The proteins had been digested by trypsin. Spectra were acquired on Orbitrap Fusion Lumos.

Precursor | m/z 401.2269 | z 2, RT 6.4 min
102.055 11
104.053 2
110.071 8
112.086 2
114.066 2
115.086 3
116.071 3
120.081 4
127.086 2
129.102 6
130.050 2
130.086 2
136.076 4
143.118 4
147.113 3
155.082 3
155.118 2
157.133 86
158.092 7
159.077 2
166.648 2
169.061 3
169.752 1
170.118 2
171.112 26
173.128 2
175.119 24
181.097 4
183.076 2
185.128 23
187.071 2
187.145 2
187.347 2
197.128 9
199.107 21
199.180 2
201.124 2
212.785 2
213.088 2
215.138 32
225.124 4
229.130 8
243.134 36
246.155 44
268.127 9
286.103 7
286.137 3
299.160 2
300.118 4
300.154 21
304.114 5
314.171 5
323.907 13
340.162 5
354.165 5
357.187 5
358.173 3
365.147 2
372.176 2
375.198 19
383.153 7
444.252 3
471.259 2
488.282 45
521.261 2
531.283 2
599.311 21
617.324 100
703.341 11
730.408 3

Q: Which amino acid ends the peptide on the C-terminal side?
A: R, that is, arginine.

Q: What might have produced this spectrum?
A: ALELEAR, near certain

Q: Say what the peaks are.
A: 617.324 y5, 157.133 a2, 488.282 y4, 246.155 y2, 243.134 int(LE), 215.138 int(LE-CO), 175.119 y1, 185.128 b2, 599.311 y5-H2O, 375.198 y3, 102.055 imm E, 229.130 y2-NH3, 158.092 y1-NH3, 314.171 b3, 357.187 y3-H2O, 354.165 int(ELE-H2O), 225.124 int(LE-H2O), 730.408 y6, 358.173 y3-NH3, 112.086 imm R-NH3, 372.176 int(ELE), 471.259 y4-NH3

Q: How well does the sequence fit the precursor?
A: Error in ppm: 0.0 (calculated m/z 401.2269).

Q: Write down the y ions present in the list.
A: y1, y2, y3, y4, y5 and y6.